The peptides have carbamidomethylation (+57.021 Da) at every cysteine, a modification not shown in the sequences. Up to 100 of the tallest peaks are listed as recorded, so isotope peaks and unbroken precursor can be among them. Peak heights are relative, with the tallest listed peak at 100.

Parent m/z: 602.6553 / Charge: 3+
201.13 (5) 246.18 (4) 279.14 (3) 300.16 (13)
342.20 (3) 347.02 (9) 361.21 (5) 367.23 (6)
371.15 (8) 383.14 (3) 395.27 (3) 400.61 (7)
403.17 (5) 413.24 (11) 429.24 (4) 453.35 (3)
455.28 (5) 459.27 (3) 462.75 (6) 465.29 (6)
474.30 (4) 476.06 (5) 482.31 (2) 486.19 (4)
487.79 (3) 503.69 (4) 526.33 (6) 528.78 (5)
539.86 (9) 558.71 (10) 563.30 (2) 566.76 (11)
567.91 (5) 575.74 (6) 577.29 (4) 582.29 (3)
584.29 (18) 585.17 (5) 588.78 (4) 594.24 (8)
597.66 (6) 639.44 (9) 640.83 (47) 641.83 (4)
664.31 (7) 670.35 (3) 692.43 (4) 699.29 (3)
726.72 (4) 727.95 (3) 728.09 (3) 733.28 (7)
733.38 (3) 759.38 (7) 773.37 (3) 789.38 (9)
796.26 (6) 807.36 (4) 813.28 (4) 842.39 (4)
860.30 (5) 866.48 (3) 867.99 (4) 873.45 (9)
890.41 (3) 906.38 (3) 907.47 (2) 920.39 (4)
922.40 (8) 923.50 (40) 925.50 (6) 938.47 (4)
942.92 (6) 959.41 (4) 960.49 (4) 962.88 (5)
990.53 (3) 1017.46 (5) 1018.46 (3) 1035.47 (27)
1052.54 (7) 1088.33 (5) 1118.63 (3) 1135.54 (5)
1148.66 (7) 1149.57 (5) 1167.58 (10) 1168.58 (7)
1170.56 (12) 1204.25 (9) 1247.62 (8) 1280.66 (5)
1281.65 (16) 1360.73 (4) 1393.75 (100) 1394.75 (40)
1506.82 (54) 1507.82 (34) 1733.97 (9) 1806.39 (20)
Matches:
1. ADILLLDEPTNHLDVK [confident]
Molecular formula: C80H132N20O27 | Calculated monoisotopic mass: 1804.9571 Da | Matched intensity: 47% | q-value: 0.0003 | Neutral mass: 1804.944 Da
Identified fragments:
mz,ion
246.18,y2
300.16,b3
342.20,int DIL
361.21,y3
413.24,b4
474.30,y4
526.33,b5
563.30,int PTNHL
584.29,y10^2
640.83,y11^2
923.50,y8
1052.54,y9
1149.57,y10-H2O
1167.58,y10
1168.58,y10 isotope
1280.66,y11
1393.75,y12
1394.75,y12 isotope
1506.82,y13
1507.82,y13 isotope

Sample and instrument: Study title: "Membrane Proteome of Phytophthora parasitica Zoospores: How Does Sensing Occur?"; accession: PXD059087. Sampled organism(s): Phytophthora nicotianae. Conditions of this sample: material: zoospore cell body membrane fraction; time: zoospore stage; medium: V8 liquid medium, then 2% water agar for 7 days, zoospores released in water; extract: membrane-enriched (Mem-PER), SDS-PAGE gel band in-gel tryptic digest. Peptides were produced with trypsin as the protease. For these measurements the instrument was timsTOF Pro.